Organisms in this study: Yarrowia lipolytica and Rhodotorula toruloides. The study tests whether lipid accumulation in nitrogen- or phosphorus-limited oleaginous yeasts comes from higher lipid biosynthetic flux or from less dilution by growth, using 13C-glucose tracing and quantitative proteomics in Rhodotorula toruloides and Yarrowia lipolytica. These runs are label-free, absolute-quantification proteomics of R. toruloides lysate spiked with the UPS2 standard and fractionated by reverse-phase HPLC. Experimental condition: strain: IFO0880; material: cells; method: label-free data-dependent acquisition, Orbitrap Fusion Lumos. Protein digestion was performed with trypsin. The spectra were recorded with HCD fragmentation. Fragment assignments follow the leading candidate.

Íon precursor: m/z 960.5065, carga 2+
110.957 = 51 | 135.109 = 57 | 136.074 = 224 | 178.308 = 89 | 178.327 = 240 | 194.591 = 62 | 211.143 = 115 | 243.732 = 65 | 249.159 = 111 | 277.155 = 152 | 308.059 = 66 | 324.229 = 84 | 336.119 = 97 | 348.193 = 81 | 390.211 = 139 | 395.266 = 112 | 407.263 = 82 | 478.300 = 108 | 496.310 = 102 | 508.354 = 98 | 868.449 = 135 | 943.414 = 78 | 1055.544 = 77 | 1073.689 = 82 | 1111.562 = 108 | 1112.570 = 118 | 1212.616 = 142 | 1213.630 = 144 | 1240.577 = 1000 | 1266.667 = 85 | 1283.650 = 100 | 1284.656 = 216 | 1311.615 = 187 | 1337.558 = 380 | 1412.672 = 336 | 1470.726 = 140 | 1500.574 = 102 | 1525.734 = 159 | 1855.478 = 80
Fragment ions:
390.211 y4
943.414 y9
1240.577 y12 +PSL
1311.615 y13 +A
1412.672 y14 +T
1525.734 y15 +I
868.449 y17²⁺ +PI
395.266 b4
508.354 b5 +I
211.143 internal PI
249.159 internal LY-CO
277.155 internal LY
324.229 internal PII
136.074 Y immonium
Peptide matches:
1. LAPIITAPSLYTSSN[Deamidated]GSAR	high, 85%
2. other	very low, 15%
Modified residues: deamidation on N15
Monoisotopic mass: 1919.0000 Da
Precursor mass error: -0.8 ppm
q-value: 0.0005
Organism: Rhodotorula toruloides